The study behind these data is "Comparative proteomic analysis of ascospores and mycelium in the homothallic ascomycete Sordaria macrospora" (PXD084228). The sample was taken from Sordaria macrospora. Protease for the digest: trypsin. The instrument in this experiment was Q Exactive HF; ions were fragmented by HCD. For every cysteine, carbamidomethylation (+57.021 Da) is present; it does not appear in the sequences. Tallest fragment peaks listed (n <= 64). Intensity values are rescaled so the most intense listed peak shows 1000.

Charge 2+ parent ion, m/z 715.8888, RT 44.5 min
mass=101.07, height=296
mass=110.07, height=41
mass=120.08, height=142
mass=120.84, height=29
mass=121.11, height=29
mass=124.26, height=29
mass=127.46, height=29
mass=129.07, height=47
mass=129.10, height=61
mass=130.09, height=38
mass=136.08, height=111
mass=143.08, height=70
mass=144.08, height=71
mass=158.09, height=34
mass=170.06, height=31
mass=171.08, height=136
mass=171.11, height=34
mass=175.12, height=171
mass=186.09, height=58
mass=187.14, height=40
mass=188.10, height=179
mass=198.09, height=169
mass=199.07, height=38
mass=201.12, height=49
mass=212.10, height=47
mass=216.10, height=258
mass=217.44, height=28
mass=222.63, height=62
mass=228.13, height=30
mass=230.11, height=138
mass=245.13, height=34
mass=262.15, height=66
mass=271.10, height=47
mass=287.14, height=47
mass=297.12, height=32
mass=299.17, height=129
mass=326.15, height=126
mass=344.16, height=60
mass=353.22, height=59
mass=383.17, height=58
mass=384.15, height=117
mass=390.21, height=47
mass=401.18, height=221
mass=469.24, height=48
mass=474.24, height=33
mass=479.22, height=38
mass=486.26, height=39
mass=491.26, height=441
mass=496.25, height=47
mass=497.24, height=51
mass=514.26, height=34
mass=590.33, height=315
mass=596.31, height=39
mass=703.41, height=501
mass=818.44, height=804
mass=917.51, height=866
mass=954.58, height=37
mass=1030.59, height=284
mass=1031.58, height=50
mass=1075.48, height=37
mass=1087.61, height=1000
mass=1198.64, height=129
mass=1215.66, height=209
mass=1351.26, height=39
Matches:
1) NTQGLVDLVTQSR (prob. 99%)
PTMs: none
Elemental formula: C59H103N19O22
Calculated monoisotopic mass: 1429.7525 Da
Intensity explained: 84%
Species: Sordaria macrospora
Explained peaks: imm(Q) (101.07), y1-NH3 (158.09), internal GL (171.11), y1 (175.12), internal QG (186.09), a2 (188.10), b2-H2O (198.09), b2-NH3 (199.07), internal VT (201.12), internal TQ-H2O (212.10), b2 (216.10), internal TQ (230.11), y2-NH3 (245.13), y2 (262.15), internal TQG (287.14), internal QGL (299.17), b3-H2O (326.15), b3 (344.16), b4-H2O (383.17), b4-NH3 (384.15), y3 (390.21), b4 (401.18), y4-NH3 (474.24), a5 (486.26), y4 (491.26), b5-H2O (496.25), b5-NH3 (497.24), b5 (514.26), y5 (590.33), b6-NH3 (596.31), y6 (703.41), y7 (818.44), y8 (917.51), y9 (1030.59), y10 (1087.61), y11-NH3 (1198.64), y11 (1215.66)